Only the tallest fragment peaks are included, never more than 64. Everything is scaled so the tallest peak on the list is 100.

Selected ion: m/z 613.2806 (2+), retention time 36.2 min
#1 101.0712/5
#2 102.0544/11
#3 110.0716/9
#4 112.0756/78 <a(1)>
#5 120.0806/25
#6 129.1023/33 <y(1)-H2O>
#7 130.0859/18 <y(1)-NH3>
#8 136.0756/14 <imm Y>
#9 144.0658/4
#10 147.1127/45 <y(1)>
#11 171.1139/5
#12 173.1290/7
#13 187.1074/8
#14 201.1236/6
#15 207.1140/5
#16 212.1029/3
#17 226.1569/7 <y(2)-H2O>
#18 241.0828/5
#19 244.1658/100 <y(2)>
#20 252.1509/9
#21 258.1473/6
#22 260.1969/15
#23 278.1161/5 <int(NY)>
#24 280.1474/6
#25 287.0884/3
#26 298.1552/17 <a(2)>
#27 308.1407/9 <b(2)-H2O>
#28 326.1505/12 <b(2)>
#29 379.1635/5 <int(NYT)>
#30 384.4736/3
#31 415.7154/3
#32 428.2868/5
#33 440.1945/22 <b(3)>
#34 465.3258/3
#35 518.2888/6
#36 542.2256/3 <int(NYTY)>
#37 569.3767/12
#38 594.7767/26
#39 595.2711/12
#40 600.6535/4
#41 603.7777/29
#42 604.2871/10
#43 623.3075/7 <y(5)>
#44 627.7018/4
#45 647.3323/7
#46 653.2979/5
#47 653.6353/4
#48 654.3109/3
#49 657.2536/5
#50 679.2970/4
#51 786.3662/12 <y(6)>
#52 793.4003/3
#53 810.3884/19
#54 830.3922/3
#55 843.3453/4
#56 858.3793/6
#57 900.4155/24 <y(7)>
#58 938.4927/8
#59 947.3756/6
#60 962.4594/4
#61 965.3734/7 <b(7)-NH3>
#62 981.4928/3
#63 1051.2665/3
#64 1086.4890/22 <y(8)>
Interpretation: (ac)-PWNYTYDPK (confidence 0.99)
Modifications: acetylation on the N-terminus
Formula: C59H76N12O17
Neutral mass: 1224.547 Da
Stretches of unproven order: T5-D7

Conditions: Material from Homo sapiens was analysed. Proteolysis: trypsin. Fragmented by HCD.